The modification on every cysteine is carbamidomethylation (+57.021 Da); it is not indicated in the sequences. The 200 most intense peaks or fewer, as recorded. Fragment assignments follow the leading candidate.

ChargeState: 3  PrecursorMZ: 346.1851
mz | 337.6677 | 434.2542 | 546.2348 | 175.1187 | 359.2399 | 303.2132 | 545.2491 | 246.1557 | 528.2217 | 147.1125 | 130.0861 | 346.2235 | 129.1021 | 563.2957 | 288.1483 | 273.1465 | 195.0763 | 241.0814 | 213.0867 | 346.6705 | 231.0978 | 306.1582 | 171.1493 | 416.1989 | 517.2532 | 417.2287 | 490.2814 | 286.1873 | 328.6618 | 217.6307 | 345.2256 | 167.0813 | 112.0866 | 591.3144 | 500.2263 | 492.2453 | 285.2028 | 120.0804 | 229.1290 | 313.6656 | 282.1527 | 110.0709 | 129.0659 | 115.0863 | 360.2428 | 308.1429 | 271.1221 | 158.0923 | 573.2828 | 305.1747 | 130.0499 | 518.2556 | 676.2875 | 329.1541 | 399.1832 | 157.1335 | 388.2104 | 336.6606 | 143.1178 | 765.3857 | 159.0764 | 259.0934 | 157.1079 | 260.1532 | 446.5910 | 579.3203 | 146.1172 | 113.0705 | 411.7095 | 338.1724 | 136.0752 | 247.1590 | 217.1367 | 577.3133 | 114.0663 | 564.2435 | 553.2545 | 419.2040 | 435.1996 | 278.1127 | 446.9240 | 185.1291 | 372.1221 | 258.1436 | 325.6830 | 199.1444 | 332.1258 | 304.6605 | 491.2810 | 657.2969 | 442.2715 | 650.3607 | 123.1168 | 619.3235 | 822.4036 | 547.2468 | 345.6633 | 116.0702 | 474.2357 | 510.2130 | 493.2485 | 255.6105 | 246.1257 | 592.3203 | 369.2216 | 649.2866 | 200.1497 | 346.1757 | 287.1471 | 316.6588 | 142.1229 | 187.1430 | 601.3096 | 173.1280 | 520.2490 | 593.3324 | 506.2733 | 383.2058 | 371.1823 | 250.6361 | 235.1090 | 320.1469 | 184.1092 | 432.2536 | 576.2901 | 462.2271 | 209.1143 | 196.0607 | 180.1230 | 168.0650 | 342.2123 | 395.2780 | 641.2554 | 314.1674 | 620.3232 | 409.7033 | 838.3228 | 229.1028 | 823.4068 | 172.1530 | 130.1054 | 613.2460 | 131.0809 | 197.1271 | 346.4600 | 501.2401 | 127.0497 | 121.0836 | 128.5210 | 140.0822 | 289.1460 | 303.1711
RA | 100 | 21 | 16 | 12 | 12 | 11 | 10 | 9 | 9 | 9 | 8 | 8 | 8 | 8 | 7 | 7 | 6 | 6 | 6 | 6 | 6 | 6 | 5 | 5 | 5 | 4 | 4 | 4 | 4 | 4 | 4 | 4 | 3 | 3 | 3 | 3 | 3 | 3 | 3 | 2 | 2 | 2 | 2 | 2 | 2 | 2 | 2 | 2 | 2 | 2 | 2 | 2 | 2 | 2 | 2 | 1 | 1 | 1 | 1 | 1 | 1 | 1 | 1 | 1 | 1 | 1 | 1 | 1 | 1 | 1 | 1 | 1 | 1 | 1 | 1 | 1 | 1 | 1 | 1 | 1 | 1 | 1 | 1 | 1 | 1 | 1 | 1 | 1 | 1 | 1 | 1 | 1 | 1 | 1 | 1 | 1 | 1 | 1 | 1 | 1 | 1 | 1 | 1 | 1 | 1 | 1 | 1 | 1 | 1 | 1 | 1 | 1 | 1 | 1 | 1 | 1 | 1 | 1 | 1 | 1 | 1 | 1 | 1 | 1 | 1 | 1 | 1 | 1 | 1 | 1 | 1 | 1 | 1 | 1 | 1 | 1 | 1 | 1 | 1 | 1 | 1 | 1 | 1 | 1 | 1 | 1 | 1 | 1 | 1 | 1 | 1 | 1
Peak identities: [(147.1125, "y1 +K"), (432.2536, "y3 +RE"), (579.3203, "y4 +F"), (650.3607, "y5 +A"), (325.6830, "y5²⁺"), (765.3857, "y6 +D"), (822.4036, "y7 +G"), (411.7095, "y7²⁺"), (462.2271, "y8²⁺ +T"), (129.1021, "y1-H2O"), (130.0861, "y1-NH3"), (258.1436, "y2-H2O"), (197.1271, "b2-H2O"), (187.1430, "a2"), (112.0866, "imm(R-NH3)"), (120.0804, "imm(F)"), (121.0836, "imm(F) iso1"), (130.1054, "y1-H2O iso1"), (823.4068, "y7 iso1")]
Leading candidate: LTGDAFREK - 75%

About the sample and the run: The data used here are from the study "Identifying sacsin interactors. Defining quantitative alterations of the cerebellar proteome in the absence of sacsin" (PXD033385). The study's record names Homo sapiens and Mus musculus. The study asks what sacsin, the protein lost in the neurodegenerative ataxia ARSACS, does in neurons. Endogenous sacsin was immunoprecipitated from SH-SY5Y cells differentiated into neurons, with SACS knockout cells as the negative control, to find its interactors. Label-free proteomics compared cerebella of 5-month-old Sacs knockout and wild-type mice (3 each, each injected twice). The sample: strain: C57BL/6; material: cerebellum; genotype: Sacs knockout; extract: whole tissue lysate (8 M urea); method: Orbitrap Exploris 480. Enzymatic digestion was performed using trypsin. Which fragmentation method? HCD.